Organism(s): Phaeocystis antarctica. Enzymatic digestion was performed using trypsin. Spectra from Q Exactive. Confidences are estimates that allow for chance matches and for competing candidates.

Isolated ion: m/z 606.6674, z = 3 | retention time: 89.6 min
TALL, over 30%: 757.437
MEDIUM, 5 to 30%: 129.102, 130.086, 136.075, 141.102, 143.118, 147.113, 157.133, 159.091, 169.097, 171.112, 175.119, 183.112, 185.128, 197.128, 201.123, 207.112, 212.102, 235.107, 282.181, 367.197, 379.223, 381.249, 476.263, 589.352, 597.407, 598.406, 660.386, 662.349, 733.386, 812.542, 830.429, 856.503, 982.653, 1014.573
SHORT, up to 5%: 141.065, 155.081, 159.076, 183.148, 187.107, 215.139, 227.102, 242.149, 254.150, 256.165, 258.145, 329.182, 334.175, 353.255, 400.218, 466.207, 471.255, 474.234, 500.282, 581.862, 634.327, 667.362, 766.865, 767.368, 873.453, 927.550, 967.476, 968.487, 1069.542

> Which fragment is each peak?
- 136.075: immonium Y
- 141.065: int. AS-H2O
- 141.102: int. PA-CO
- 143.118: int. AV-CO
- 157.133: int. LA-CO
- 159.076: int. AS
- 169.097: int. PA
- 171.112: int. AV
- 175.119: y1
- 185.128: int. LA
- 197.128: int. VP
- 207.112: a2
- 235.107: b2
- 242.149: int. AVA
- 256.165: int. LAA
- 258.145: int. VAS
- 282.181: int. PAL
- 329.182: int. AVAS
- 334.175: b3
- 379.223: y7²⁺
- 381.249: int. VPAL
- 474.234: b5-H2O
- 476.263: y4
- 589.352: y5
- 660.386: y6
- 662.349: b7
- 733.386: b8
- 757.437: y7
- 856.503: y8
- 927.550: y9
- 1014.573: y10

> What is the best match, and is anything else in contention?
- YAVASGLAASAVPALVMAR [firm, 99%]